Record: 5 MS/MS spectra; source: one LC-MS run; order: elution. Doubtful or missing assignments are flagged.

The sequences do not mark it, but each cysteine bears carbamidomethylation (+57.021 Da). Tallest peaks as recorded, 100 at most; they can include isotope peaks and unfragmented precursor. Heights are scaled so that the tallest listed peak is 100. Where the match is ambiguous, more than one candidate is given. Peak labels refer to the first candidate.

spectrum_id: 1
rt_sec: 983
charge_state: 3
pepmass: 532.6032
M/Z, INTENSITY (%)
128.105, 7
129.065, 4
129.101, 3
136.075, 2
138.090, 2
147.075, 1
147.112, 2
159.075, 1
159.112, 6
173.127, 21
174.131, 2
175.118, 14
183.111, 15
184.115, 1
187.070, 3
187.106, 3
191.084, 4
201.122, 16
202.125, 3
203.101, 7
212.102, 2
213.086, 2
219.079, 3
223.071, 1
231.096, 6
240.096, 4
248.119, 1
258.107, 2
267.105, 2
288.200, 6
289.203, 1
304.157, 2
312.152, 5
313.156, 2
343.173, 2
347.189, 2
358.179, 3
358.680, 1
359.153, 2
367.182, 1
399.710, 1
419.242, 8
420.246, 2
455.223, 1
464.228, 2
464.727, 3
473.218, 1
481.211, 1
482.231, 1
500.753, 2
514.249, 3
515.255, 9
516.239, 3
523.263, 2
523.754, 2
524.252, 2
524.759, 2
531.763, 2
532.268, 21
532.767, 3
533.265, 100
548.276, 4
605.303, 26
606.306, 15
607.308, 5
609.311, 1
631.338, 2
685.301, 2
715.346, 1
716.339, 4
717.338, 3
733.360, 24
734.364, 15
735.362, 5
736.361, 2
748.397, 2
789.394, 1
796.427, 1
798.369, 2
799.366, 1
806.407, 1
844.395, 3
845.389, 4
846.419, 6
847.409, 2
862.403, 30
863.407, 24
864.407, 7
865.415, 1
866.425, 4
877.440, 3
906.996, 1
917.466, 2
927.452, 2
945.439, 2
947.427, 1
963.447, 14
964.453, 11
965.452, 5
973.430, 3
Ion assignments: nothing assigned
Ranking: none found

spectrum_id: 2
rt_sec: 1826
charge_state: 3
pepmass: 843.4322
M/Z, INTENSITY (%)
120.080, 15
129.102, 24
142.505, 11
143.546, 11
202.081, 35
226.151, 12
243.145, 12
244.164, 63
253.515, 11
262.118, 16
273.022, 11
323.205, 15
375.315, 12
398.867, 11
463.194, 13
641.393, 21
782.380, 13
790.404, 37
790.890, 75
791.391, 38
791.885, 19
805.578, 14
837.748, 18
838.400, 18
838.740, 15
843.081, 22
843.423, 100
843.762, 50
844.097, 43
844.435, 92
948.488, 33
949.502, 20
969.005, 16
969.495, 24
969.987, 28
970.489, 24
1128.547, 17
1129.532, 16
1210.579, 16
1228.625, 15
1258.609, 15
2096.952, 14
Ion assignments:
mz,ion
244.16,y2 +PK
641.39,y6
1128.55,y10
790.40,y14^2
969.01,y17^2 +PLF
202.08,b2 +SN
463.19,b4 +FN
948.49,b8
129.10,y1-18
323.21,int(PPK)
120.08,immonium F
Ranking:
1. SNFNKPLFPPKEDEENGLVQPK selected as M+1 (confidence 50%)
2. SNFNKPLFPPKEDEEN[+0.9840]GLVQPK (confidence 35%)

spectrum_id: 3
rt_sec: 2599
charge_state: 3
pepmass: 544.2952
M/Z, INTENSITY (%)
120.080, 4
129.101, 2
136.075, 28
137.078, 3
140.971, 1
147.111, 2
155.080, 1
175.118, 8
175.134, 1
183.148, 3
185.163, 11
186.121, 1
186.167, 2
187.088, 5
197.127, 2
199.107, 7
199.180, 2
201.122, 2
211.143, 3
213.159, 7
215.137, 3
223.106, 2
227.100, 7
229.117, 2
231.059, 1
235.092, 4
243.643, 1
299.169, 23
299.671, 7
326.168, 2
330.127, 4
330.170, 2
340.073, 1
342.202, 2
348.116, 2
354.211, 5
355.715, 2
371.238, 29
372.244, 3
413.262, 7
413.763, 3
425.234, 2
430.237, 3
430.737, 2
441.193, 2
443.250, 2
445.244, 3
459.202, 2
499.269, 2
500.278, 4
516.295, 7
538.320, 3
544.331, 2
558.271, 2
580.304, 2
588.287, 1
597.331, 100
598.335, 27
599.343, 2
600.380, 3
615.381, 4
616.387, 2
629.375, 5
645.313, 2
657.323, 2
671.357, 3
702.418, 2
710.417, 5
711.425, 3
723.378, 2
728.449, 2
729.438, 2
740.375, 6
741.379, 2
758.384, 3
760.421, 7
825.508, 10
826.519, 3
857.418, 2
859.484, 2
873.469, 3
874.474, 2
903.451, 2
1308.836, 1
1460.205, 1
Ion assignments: nothing assigned
Ranking: unassigned

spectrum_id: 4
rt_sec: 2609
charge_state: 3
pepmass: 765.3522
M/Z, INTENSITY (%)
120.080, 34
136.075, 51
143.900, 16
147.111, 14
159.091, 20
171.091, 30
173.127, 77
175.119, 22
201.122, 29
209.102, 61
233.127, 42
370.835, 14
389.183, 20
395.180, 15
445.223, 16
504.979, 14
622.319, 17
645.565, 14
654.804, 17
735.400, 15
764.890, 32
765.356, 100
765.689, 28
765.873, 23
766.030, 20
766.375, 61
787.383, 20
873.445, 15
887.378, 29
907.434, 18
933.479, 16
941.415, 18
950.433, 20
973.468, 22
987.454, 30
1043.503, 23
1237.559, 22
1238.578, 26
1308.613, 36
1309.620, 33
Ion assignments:
mz,ion
175.12,y1 +R
622.32,y4 +NWF
735.40,y5 +I
1237.56,y9
1308.61,y10 +A
654.80,y10^2
950.43,y16^2
209.10,b2 +HA
395.18,b3 +W
887.38,b8
941.42,y16-18^2
765.36,parent^3
120.08,immonium F
136.08,immonium Y
159.09,immonium W
765.69,parent^3+i
766.03,parent^3+2i
1309.62,y10+i
Ranking:
1. HAWSGYNAVASYDHINWFR (confidence 90%)
Mods: none
Precursor mass error: -4.6 ppm
Explained intensity: 49%
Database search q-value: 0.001
Order not fixed by the main ion series: H1-A2, S4-A8, S11-H14, N16-F18

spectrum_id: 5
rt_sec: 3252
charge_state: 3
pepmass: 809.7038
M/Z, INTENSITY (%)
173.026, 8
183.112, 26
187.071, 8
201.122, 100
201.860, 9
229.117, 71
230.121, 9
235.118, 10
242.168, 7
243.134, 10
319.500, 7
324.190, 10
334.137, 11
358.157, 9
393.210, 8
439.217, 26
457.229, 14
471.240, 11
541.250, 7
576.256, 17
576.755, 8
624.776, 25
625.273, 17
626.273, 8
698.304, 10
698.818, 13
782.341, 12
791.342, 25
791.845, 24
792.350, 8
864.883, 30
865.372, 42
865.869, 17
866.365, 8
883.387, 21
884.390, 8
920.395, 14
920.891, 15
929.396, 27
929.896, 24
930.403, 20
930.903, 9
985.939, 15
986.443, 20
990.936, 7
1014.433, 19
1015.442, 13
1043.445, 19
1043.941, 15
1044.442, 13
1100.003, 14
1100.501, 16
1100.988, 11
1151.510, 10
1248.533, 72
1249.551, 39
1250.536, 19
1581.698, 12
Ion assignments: nothing assigned
Ranking: unidentified

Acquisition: Peptides were generated by digestion with trypsin. Mass spectrometer Orbitrap Exploris 480, fragmentation HCD.